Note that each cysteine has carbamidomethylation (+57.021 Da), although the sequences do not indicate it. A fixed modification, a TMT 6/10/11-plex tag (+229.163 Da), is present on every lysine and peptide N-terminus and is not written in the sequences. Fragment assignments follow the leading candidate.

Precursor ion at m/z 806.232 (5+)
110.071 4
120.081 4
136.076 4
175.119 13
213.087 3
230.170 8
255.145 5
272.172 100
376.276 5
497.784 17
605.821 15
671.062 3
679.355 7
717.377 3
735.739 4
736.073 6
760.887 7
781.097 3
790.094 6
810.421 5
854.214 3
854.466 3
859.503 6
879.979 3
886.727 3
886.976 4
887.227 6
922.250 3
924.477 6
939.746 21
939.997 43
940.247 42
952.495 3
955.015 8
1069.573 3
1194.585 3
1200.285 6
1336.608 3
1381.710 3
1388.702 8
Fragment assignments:
175.119: y1
272.172: y2
497.784: b4^2
605.821: b6^2
679.355: b7^2
760.887: b8^2
810.421: b9^2
924.477: b11^2
735.739: b12^3
790.094: b13^3
255.145: y2-NH3
213.087: internal-PD
120.081: imm(F)
136.076: imm(Y)
230.170: cleaved tag
736.073: b12^3+i
Peptide call: EKYDTDFYVLDKYPLAVRPFYTMPDPR
Est. probability: 0.90
PTMs: only the fixed ones
Chemical formula: C181[13C]12H287N38[15N]3O50S
Calculated mass: 4026.1210 Da
Explained intensity: 52%
Bond coverage: 10 of 26
From protein: Aspartate--tRNA ligase, cytoplasmic (Dars1, Q922B2)
Measured neutral mass: 4026.124 Da

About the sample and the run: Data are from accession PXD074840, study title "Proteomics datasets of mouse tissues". Sample species: Mus musculus. Experimental condition: strain: C57BL/6N; sex: male and female mixed in TMT set. Peptides were produced with trypsin as the protease. The instrument was Orbitrap Exploris 240, and the fragmentation method was HCD.